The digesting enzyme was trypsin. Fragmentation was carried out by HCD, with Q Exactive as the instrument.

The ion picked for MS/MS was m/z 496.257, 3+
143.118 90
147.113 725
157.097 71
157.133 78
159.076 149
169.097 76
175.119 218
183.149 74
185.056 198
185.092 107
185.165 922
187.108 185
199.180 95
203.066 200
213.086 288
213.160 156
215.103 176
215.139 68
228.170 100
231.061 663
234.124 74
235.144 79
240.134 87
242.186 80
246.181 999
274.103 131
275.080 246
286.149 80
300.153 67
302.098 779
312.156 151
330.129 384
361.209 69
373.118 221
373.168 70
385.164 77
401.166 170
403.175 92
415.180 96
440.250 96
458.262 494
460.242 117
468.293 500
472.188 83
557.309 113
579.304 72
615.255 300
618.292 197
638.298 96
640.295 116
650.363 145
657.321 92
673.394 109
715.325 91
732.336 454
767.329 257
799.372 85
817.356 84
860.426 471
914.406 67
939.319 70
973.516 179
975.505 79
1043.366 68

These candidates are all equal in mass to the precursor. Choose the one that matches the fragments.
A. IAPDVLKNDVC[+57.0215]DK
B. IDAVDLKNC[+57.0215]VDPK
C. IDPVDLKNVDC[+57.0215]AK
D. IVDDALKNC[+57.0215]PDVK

D; IVDDALKNC[+57.0215]PDVK. b and y ions matched in the spectrum: 1 for A, 7 for B, 1 for C and 9 for D.

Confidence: confident, 99%
Ions assigned:
mz,ion
147.11,y1
185.17,a2
213.16,b2
228.17,y2-H2O
246.18,y2
302.10,DDA internal
312.16,PDV internal
330.13,VDD internal
361.21,y3
373.12,C[+57.0215]PD internal
401.17,VDDA internal
403.18,KNC[+57.0215] internal
415.18,DDAL internal
440.25,y4-H2O
458.26,y4
472.19,C[+57.0215]PDV internal
618.29,y5
732.34,y6
860.43,y7
973.52,y8